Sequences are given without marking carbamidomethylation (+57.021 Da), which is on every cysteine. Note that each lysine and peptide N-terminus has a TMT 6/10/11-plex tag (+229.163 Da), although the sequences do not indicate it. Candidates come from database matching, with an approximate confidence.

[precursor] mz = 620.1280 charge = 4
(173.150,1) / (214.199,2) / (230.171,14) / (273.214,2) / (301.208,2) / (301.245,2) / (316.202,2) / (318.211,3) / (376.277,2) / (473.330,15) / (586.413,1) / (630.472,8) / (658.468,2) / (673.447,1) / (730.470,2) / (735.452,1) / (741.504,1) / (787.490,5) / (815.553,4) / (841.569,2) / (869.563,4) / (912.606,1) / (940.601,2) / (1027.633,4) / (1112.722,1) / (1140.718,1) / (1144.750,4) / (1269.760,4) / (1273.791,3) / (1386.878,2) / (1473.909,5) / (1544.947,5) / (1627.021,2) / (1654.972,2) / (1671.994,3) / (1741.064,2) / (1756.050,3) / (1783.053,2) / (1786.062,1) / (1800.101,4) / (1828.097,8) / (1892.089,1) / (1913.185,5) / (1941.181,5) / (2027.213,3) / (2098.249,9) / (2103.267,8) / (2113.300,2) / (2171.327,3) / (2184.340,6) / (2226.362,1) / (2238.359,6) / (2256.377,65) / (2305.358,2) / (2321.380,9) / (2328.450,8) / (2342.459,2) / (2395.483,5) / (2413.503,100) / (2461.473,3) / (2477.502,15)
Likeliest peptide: AKM[Oxidation]QASIEKGGSLPK
Probability: 99%
Competing matches: none
PTMs: oxidation on M3 | Monoisotopic mass: 2476.4859 Da | Error: -1.2 ppm | Share of listed intensity explained: 33% | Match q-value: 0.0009 | Organism: Homo sapiens | Neutral mass: 2476.483 Da | Order not shown by the fragments: M3-Q4
Fragment annotation: 376.277 = y1, 473.330 = y2, 586.413 = y3, 673.447 = y4, 730.470 = y5, 787.490 = y6, 1144.750 = y7, 1273.791 = y8, 1386.878 = y9, 1473.909 = y10, 1544.947 = y11, 301.208 = b1, 658.468 = b2, 1892.089 = b12, 1756.050 = y13-CH4SO, 2113.300 = y14-CH4SO, 741.504 = b3-CH4SO, 869.563 = b4-CH4SO, 940.601 = b5-CH4SO, 1027.633 = b6-CH4SO, 1140.718 = b7-CH4SO, 1269.760 = b8-CH4SO, 1627.021 = b9-CH4SO, 1741.064 = b11-CH4SO, 1828.097 = b12-CH4SO, 1941.181 = b13-CH4SO, 273.214 = a1, 630.472 = a2, 2477.502 = p, 230.171 = cleaved tag

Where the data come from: Organism(s): Homo sapiens. The sample: strain: iPSC line with NKX2-1 GFP and SFTPC tdTomato reporters; material: iPSC-derived alveolar epithelial type 2 cells; genotype: doxycycline-inducible KRAS G12D in AAVS1; extract: whole proteome; tmt mix: doxycycline vs vehicle. The proteins underwent trypsin digestion. Mass spectrometer: Q Exactive HF-X. Note that fragments of known charge are reported as if singly charged.